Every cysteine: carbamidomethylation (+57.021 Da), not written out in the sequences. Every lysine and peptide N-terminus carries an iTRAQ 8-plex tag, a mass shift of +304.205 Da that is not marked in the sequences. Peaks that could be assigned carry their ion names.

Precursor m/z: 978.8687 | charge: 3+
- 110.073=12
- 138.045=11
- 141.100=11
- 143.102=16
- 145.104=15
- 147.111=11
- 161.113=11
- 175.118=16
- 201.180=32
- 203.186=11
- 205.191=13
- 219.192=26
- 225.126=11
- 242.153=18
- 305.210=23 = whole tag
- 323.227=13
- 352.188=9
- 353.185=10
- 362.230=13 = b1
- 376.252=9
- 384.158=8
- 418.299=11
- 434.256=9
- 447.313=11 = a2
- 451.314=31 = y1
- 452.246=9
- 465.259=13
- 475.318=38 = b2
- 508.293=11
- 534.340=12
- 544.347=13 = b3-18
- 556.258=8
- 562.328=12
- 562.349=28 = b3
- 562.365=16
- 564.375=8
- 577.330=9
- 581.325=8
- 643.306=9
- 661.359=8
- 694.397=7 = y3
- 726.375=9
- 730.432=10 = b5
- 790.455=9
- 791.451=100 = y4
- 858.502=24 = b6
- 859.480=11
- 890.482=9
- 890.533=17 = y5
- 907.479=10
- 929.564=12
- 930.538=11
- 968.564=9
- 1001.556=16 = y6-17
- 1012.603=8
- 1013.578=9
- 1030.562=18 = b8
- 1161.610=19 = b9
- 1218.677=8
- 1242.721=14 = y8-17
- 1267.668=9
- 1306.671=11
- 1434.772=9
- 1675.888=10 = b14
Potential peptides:
- GLSPAQATMGSEQIQLQVPNEK, probability 99%
Elemental formula: C112[13C]14H212N34[15N]2O41S; Calculated monoisotopic mass: 2933.5742 Da; Share of listed intensity explained: 42%; Stretches of unproven order: P4-A5, A7-T8, G10-I14, Q15-Q17, N20-E21

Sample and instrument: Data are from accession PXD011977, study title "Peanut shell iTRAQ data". The sample comes from Arachis hypogaea. The sample: run type: fraction series; material: shell; extract: high-pH reversed-phase peptide fraction; itraq channels: mixed treatment conditions. Digestion protease: trypsin. Which instrument? TripleTOF 5600.